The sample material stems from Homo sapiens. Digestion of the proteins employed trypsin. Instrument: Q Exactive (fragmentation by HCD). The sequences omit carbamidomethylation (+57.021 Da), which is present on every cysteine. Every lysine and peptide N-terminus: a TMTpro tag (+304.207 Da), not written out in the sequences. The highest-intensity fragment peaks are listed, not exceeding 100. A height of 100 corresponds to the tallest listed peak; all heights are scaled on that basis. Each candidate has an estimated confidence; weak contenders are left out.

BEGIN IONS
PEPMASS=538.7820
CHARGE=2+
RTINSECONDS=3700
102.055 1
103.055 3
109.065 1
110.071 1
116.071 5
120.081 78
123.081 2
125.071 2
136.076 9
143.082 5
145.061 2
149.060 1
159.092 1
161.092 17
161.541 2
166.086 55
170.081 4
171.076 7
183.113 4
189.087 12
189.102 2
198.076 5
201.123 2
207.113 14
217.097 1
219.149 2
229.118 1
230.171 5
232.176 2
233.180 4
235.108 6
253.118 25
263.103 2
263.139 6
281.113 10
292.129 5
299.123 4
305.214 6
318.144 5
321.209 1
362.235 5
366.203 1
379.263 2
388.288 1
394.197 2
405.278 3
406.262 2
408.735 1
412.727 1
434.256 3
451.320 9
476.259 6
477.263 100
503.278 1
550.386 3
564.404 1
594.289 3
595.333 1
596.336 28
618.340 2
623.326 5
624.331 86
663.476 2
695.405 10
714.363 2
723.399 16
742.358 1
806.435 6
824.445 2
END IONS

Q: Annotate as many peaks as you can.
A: 166.086 = y1+, 253.118 = y2+, 362.235 = b1+, 477.263 = b2+, 624.331 = b3+, 723.399 = b4+, 824.445 = b5+, 235.108 = y2-H2O+, 806.435 = b5-H2O+, 596.336 = a3+, 695.405 = a4+, 161.092 = int(TS-CO), 171.076 = int(TS-H2O), 183.113 = int(VT-H2O), 189.087 = int(TS), 201.123 = int(VT), 263.103 = int(DF), 120.081 = immonium F, 305.214 = tag ion

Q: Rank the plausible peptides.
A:
#1 GDFVTSF, secure